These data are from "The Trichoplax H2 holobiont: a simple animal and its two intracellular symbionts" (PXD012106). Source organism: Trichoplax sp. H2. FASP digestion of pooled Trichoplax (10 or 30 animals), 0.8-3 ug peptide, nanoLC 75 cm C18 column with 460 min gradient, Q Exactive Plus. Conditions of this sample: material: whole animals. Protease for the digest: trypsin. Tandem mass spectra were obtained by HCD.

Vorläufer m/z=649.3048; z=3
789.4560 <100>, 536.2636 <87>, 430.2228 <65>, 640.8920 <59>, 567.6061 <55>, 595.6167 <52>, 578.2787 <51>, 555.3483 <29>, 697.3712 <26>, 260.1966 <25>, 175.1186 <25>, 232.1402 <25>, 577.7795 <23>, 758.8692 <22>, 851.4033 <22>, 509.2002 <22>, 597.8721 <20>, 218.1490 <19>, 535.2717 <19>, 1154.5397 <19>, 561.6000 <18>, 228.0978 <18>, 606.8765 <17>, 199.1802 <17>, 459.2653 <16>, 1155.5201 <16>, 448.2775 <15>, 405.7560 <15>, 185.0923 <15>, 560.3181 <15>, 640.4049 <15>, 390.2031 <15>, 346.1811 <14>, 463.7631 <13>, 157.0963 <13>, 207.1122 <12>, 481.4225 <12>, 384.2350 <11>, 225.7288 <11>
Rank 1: GSTPSFNTGPTSDHTLGNR
Probability correct: 0.90
Close rivals: none
Modifications: none; Elemental formula: C80H124N26O31; Theoretical neutral mass: 1944.8926 Da; Error: -0.0 ppm; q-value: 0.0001; Protein match: MAM domain-containing protein (TRIADDRAFT_59473, B3S5T9); Location: 1898-1916; Observed mass: 1944.893 Da; Order taken from the database: G1-T3, P4-S5, F6-T8, G9-D13, G17-N18
Assignments:
y1+: 175.1186
y3+: 346.1811
y4+: 459.2653
y5+: 560.3181
y6+: 697.3712
y11+: 1154.5397
y11++: 577.7795
y14++: 758.8692
y16+++: 567.6061
b3-H2O+: 228.0978